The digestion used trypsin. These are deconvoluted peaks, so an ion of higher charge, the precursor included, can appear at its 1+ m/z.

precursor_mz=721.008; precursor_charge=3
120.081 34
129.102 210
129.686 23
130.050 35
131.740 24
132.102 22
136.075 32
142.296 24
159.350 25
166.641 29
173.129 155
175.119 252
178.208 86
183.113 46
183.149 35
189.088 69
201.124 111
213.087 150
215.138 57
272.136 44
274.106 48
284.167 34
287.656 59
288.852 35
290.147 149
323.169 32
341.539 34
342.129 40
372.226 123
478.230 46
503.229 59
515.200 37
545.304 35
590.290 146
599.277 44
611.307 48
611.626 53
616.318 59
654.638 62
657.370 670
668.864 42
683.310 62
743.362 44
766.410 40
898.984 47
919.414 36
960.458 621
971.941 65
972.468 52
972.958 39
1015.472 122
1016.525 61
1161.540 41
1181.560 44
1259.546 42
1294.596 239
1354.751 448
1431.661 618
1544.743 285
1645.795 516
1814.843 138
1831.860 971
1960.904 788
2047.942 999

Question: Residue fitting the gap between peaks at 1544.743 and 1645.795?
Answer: Gap 101.052: threonine (T), residue mass 101.048.

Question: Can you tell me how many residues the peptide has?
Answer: A total of 18 residues.

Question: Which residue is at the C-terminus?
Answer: Arginine, symbol R.

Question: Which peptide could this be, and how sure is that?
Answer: LSEGETLHDFISEEQRN[Deamidated]R
Conf.: fairly confident, 95%
Alternative assignments: -

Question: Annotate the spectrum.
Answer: immonium F 120.081 | a2 173.129 | y1 175.119 | b2-H2O 183.113 | b2 201.124 | int. TL 215.138 | y2-H2O 272.136 | y4(2+) 287.656 | y2 290.147 | y9(2+) 590.290 | y17(3+) 683.310 | y7 919.414 | y16-H2O(2+) 971.941 | y8-NH3 1015.472 | y10 1294.596 | y11 1431.661 | y12 1544.743 | y13 1645.795 | y15-NH3 1814.843 | y15 1831.860 | y16 1960.904 | y17 2047.942